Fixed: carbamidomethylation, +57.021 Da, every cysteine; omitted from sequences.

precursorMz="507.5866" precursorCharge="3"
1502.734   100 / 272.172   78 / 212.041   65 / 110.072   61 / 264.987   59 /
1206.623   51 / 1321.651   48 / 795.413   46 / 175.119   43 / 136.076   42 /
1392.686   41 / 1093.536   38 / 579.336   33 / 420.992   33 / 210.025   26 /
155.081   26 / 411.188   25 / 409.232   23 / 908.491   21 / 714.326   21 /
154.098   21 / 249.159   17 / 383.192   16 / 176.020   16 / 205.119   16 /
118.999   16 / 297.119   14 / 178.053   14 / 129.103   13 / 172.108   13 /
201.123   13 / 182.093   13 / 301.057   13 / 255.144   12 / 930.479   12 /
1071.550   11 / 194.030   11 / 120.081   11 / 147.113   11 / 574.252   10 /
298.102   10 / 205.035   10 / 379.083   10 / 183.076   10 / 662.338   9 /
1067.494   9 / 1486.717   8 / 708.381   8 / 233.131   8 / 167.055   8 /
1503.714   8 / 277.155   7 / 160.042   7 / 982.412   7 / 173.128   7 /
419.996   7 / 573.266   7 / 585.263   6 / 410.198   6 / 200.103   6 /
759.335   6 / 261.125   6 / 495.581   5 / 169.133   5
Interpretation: QADLYISEGLHPR, carrying a sodium ion in place of a proton (+21.982 Da) at an undetermined site
Confidence in the match: 90%
Observed mass: 1519.738 Da
Fragment ions: 110.072 is immonium H, 136.076 is immonium Y, 172.108 is a2, 175.119 is y1, 182.093 is b2-H2O, 183.076 is b2-NH3, 200.103 is b2, 205.119 is y3 2+, 255.144 is y2-NH3, 272.172 is y2, 409.232 is y3, 579.336 is y5, 708.381 is y6, 795.413 is y7, 908.491 is y8, 982.412 is b9-NH3, 1071.550 is y9, 1321.651 is y11, 1392.686 is y12

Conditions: The sample analysed here came from Mus musculus. Proteolytic enzyme: trypsin. Acquisition instrument: Q Exactive Plus. Multiply charged fragments may be listed at their singly charged m/z, since the data were charge-deconvoluted.